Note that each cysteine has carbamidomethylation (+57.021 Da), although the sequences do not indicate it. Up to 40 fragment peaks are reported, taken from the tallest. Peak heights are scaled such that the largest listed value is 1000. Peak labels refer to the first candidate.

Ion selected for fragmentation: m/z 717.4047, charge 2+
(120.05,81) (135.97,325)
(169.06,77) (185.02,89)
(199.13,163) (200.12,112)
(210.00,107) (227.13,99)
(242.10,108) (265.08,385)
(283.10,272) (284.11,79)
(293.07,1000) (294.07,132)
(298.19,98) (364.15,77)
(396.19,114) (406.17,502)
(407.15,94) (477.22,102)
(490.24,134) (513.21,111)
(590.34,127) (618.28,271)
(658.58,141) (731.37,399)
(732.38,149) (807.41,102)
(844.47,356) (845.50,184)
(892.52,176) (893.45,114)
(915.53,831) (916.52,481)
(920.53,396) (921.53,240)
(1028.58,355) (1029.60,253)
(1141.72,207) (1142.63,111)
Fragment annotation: {"immonium F": 120.05, "y1": 185.02, "y2": 242.10, "a2": 265.08, "b2": 293.07, "b3": 406.17, "b3 isotope": 407.15, "y4": 490.24, "b5": 590.34, "y5": 618.28, "y6": 731.37, "y6 isotope": 732.38, "y7": 844.47, "y7 isotope": 845.50, "y8": 915.53, "y8 isotope": 916.52, "y9": 1028.58, "y9 isotope": 1029.60, "y10": 1141.72, "y10 isotope": 1142.63}
Leading candidate: YELIALLQTFGR[+10.0083]
Chance of being right: 99%
Other contenders: none
Modifications: a heavy SILAC label on R12
Molecular formula: C61[13C]6H106N12[15N]4O18
Mass error: -0.4 ppm
Bonds covered: 9 of 11
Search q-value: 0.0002
Protein match: Endoplasmic oxidoreductin-1 (ERO1, Q03103)
Residues: 394-405
Measured neutral mass: 1432.795 Da
Order not shown by the fragments: Y1-E2, T9-F10

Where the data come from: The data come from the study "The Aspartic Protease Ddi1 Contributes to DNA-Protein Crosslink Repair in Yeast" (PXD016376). Material from Saccharomyces cerevisiae was analysed. Sample details: material: chromatin fraction. Digest: trypsin. Note that the data were acquired on Orbitrap Fusion with HCD fragmentation. Fragment masses are of low resolution, good to about 0.5 m/z.